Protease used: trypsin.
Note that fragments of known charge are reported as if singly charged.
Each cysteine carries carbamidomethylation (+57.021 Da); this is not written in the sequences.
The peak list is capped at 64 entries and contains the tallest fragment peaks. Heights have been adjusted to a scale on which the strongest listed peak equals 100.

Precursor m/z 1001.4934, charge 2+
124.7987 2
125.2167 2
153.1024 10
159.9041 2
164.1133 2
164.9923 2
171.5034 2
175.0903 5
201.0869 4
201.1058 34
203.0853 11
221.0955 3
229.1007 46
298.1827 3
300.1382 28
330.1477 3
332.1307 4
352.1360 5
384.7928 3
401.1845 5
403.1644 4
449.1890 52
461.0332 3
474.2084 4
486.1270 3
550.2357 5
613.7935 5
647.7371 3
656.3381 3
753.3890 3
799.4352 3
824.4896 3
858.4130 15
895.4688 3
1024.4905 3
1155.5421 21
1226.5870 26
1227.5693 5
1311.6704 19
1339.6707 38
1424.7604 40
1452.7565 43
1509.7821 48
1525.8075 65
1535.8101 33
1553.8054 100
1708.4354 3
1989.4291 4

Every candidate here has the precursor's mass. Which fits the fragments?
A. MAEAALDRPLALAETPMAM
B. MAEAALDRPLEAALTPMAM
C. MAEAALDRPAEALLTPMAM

It's C: MAEAALDRPAEALLTPMAM.

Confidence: 99%
Labelled peaks: 221.0955: y2+ | 352.1360: y3+ | 449.1890: y4+ | 550.2357: y5+ | 203.0853: b2+ | 332.1307: b3+ | 403.1644: b4+ | 474.2084: b5+ | 858.4130: b8+ | 1155.5421: b11+ | 1226.5870: b12+ | 613.7935: b12++ | 1339.6707: b13+ | 1452.7565: b14+ | 1553.8054: b15+ | 175.0903: a2+ | 1311.6704: a13+ | 1424.7604: a14+ | 1525.8075: a15+ | 201.0869: AE internal | 201.1058: PM-CO internal | 229.1007: PM internal | 300.1382: PMA internal | 330.1477: TPM internal | 401.1845: TPMA internal